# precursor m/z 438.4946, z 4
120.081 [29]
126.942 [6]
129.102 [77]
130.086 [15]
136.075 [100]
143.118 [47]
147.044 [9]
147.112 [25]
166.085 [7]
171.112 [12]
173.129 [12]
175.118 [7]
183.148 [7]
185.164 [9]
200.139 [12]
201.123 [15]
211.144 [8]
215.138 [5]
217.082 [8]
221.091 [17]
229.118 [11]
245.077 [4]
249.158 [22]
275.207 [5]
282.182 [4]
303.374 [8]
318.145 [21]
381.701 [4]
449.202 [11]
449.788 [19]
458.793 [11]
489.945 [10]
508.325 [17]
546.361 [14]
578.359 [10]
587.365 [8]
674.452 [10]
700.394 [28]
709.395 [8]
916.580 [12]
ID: YGIDEGTVELKGTIKK [almost certain]
Modifications: none
Elemental formula: C78H131N19O26
Theoretical neutral mass: 1749.9513 Da
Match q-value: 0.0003
Ions assigned: 136.075 -> Imm-Y | 129.102 -> y1-H2O | 143.118 -> internal-GI-CO | 700.394 -> y13-H2O^2 | 147.112 -> y1 | 449.788 -> y8-H2O^2 | 508.325 -> y9^2 | 221.091 -> b2 | 201.123 -> internal-TV | 130.086 -> y1-NH3 | 546.361 -> y5 | 916.580 -> y8 | 171.112 -> internal-GI | 173.129 -> internal-TV-CO | 458.793 -> y8^2 | 449.202 -> b4 | 229.118 -> internal-ID | 578.359 -> y11-H2O^2 | 674.452 -> y6 | 709.395 -> y13^2 | 217.082 -> internal-DE-CO | 587.365 -> y11^2 | 215.138 -> internal-TI | 275.207 -> y2 | 245.077 -> internal-DE

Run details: Cleaved with trypsin. The experiment used HCD for fragmentation.